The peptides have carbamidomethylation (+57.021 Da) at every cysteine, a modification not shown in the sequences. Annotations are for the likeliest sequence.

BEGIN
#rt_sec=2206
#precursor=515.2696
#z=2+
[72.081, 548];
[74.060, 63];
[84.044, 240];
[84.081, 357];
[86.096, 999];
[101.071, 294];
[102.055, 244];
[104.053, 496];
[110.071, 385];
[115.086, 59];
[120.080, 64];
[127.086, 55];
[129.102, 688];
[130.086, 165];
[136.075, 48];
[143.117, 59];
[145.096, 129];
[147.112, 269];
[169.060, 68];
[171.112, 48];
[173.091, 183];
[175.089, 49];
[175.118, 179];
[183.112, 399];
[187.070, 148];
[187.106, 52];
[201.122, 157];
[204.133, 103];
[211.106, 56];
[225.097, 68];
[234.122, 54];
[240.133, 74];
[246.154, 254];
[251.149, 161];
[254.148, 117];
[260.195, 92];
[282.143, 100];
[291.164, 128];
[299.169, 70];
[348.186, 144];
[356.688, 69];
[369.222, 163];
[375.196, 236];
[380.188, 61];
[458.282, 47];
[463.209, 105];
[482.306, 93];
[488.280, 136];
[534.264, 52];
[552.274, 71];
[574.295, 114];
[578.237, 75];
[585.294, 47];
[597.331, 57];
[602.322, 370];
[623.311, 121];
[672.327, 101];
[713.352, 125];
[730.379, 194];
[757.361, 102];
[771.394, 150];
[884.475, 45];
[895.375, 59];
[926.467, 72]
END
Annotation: immonium L/I (86.096), y5 (602.322), immonium Q (101.071), y2 (246.154), a1 (102.055), immonium E-H2O (84.044), y3 (375.196), y6 (730.379), y1 (175.118), b2 (187.070), y4 (488.280), y6-NH3 (713.352), b3-H2O (282.143), internal GLQ (299.169), y6-H2O^2 (356.688), b2-H2O (169.060), y5-NH3 (585.294)
Proposed peptides:
1. EGLQNIEAR (0.99)
Mods: none | Elemental formula: C42H72N14O16 | Theoretical neutral mass: 1028.5251 Da | Explained intensity: 36% | Bond coverage: 7 of 8 | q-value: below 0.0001 | Species: Sparus aurata | Observed mass: 1028.525 Da

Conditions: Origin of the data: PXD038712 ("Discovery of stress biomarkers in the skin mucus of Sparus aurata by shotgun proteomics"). The sample under study is from Sparus aurata. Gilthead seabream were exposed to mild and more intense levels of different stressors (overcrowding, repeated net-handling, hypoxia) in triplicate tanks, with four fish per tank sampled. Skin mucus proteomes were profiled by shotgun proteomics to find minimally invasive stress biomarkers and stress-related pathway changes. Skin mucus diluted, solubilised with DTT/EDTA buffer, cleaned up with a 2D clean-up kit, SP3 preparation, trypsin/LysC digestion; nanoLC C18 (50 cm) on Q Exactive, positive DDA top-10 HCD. Recorded for this sample: material: skin mucus; treatment: hypoxia. Cleaved with trypsin. Which instrument? Q Exactive.